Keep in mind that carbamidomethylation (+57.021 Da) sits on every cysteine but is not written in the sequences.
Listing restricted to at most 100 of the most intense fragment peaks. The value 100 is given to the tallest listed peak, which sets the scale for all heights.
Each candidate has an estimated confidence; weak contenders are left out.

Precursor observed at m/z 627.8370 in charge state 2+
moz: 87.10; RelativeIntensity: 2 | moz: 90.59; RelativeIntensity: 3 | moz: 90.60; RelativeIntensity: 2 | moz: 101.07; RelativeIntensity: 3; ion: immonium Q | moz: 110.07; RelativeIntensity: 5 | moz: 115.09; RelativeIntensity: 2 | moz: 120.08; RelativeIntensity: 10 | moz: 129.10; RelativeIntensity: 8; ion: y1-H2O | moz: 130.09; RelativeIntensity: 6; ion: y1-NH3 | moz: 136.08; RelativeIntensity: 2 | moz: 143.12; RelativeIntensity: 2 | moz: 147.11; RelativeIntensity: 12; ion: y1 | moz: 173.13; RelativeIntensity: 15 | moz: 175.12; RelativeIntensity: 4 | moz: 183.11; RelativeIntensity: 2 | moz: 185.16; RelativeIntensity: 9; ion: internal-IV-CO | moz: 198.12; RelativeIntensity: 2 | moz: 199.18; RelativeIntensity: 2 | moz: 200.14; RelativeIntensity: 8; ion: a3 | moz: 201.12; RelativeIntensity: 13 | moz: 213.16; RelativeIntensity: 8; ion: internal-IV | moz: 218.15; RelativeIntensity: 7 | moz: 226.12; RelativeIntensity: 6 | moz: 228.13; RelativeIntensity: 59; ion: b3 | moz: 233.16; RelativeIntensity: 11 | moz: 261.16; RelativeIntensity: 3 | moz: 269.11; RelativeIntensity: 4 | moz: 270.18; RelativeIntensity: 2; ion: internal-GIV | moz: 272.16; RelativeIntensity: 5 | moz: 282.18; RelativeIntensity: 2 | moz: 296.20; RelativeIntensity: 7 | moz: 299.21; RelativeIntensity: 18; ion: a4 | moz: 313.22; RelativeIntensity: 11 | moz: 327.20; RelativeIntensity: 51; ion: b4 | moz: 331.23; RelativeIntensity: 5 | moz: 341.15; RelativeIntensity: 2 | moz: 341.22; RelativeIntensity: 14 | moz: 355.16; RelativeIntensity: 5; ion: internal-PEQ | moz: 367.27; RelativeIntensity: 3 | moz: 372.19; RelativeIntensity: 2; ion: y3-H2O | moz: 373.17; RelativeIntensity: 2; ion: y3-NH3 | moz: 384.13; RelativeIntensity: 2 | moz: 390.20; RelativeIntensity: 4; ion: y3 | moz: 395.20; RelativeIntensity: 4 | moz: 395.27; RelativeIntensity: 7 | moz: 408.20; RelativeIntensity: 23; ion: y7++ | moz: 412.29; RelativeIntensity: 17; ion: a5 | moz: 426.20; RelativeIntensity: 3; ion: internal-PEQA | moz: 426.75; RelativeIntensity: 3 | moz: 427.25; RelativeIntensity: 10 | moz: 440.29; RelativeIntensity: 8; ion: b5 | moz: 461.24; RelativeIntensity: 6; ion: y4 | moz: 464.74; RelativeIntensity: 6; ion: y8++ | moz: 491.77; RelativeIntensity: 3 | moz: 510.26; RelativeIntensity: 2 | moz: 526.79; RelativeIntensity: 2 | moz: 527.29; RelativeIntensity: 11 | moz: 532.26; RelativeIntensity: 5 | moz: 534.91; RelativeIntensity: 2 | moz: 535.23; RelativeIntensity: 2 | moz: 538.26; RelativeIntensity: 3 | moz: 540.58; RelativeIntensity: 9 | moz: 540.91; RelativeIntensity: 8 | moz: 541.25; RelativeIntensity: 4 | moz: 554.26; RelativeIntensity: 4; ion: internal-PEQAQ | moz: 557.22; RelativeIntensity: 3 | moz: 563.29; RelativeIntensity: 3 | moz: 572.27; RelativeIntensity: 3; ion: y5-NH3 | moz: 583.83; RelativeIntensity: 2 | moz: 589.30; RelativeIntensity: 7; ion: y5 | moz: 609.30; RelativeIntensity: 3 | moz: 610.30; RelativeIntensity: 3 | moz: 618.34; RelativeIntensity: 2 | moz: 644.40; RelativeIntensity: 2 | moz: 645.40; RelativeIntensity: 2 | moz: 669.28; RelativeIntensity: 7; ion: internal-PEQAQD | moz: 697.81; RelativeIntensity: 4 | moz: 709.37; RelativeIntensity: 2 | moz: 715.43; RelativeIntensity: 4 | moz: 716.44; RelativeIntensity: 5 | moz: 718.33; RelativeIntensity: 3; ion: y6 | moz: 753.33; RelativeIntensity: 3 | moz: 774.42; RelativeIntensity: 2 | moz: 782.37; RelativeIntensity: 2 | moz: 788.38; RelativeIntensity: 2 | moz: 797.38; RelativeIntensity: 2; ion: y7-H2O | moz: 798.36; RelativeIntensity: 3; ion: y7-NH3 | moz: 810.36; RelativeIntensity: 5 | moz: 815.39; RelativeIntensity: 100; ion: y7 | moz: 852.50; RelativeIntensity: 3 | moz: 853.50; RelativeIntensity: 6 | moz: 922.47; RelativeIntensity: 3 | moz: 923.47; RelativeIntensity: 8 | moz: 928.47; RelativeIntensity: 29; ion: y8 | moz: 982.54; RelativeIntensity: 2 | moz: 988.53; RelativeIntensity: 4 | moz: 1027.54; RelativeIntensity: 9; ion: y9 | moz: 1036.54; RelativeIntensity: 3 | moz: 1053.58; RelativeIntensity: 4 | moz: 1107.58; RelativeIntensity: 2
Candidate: GGIVLPEQAQDK [99%]
Calculated monoisotopic mass: 1253.6616 Da | Precursor error: -1.7 ppm | Protein: 10 kDa heat shock protein, mitochondrial (PSYICH_LOCUS6026, A0A9P0CV72) | Location: 28-39 | Species: Psylliodes chrysocephalus | Precursor neutral mass: 1253.659 Da
Probably mixed in: SLAEHAVVDLAK, charge 2, m/z 626.85; its peaks: 201.12: b2; 218.15: y2; 272.16: b3; 331.23: y3; 538.26: b5; 609.30: b6; 644.40: y6; 715.43: y7; 922.47: b9

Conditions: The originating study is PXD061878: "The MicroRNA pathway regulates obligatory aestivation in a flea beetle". In terms of species, the sample is from Psylliodes chrysocephalus. Conditions of this sample: material: whole body, adult females (pool of 4). The protein sample was treated with trypsin for digestion. The instrument was Q Exactive, and the fragmentation method was HCD.